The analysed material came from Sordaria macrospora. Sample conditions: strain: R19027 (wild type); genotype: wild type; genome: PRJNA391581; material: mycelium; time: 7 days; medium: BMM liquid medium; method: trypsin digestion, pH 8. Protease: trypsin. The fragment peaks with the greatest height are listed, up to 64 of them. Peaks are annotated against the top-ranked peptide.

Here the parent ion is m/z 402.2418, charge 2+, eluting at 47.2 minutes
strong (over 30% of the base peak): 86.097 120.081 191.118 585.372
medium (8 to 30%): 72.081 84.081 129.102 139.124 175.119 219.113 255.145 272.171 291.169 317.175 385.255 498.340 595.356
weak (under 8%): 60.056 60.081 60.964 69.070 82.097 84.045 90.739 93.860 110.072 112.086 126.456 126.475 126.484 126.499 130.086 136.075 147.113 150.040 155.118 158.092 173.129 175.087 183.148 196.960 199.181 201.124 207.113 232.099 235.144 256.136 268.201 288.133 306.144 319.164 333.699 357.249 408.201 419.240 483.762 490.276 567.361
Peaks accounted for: 175.119 (y1 +R), 272.171 (y2 +P), 385.255 (y3 +I), 498.340 (y4 +L), 585.372 (y5 +S), 219.113 (b2 +AF), 306.144 (b3 +S), 158.092 (y1-NH3), 255.145 (y2-NH3), 567.361 (y5-H2O), 288.133 (b3-H2O), 191.118 (a2), 173.129 (int. SL-CO), 201.124 (int. SL), 86.097 (Imm-L/I), 112.086 (Imm-R-NH3), 120.081 (Imm-F)
Best hit: AFSLIPR - almost certain
Monoisotopic mass: 802.4701 Da
Precursor mass error: -1.3 ppm
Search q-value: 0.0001
Taxon: Sordaria macrospora
Stretches of unproven order: A1-F2